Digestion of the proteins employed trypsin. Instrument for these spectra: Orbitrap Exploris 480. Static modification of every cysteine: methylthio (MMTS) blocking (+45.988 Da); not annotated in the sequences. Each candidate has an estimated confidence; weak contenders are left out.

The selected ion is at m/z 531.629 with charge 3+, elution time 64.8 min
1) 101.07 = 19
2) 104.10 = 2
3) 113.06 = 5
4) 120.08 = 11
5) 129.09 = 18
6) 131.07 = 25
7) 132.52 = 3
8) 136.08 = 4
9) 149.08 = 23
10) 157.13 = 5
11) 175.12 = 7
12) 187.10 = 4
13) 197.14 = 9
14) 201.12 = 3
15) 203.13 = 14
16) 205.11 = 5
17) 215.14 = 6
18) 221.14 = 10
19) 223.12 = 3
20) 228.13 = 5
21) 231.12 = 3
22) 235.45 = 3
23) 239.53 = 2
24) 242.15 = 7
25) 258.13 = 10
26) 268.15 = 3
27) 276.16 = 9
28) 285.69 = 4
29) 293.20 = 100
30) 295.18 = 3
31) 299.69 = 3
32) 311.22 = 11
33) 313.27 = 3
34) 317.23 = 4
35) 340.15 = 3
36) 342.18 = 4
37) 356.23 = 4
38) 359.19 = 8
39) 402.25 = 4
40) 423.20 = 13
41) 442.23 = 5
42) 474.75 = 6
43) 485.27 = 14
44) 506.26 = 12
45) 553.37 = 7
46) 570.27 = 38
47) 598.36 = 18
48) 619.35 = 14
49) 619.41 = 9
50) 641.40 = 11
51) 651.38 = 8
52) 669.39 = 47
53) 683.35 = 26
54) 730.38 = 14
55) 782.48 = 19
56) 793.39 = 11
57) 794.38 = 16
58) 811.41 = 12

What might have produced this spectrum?
KVQEIALQIFM[Oxidation]EK
Probability: 0.99

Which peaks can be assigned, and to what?
276.16,y2
423.20,y3
570.27,y4
683.35,y5
342.18,y5^2
811.41,y6
356.23,b3
485.27,b4
598.36,b5
299.69,b5^2
669.39,b6
782.48,b7
359.19,y3-CH4SO
506.26,y4-CH4SO
619.35,y5-CH4SO
793.39,y6-H2O
794.38,y6-NH3
651.38,b6-H2O
641.40,a6
442.23,internal QEIA
101.07,immonium Q
120.08,immonium F